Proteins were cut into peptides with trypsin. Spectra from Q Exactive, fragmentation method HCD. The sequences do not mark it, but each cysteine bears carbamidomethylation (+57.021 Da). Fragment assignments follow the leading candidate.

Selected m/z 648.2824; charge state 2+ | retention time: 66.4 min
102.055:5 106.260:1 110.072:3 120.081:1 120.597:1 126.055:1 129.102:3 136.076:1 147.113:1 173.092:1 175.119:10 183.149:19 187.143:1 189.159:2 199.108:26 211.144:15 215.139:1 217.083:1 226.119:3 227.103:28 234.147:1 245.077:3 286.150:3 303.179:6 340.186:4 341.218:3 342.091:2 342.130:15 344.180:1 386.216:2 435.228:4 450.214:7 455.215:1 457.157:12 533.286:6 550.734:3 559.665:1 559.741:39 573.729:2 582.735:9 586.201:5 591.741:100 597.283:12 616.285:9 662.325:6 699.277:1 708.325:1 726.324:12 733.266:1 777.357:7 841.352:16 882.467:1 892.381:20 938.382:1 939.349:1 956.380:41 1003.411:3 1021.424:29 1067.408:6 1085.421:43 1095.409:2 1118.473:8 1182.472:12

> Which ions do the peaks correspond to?
  591.741 y(9)++
  1085.421 y(8)
  956.380 y(7)
  559.741 y(9)-CH4SO++
  1021.424 y(8)-CH4SO
  227.103 PE internal
  199.108 PE-CO internal
  892.381 y(7)-CH4SO
  183.149 a(2)
  841.352 y(6)
  342.130 PED internal
  211.144 b(2)
  726.324 y(5)
  1182.472 y(9)
  457.157 PEDD internal
  597.283 y(4)
  175.119 y(1)
  616.285 prec-CH4SO++
  582.735 y(9)-H2O++
  1118.473 y(9)-CH4SO
  450.214 y(3)
  777.357 y(6)-CH4SO
  662.325 y(5)-CH4SO
  533.286 y(4)-CH4SO
  1067.408 y(8)-H2O
  303.179 y(2)
  102.055 E immonium
  586.201 PEDDE internal
  340.186 b(3)
  286.150 y(2)-NH3
  245.077 ED internal
  386.216 y(3)-CH4SO
  120.081 F immonium
  217.083 ED-CO internal
  733.266 PEDDEF internal
  699.277 b(6)
  939.349 y(7)-NH3
  455.215 b(4)

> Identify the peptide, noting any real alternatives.
LPEDDEFM(+15.99)QR (confidence 0.99)

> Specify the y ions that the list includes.
y1, y2, y3, y4, y5, y6, y7, y8 and y9.

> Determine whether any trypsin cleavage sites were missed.
It has none.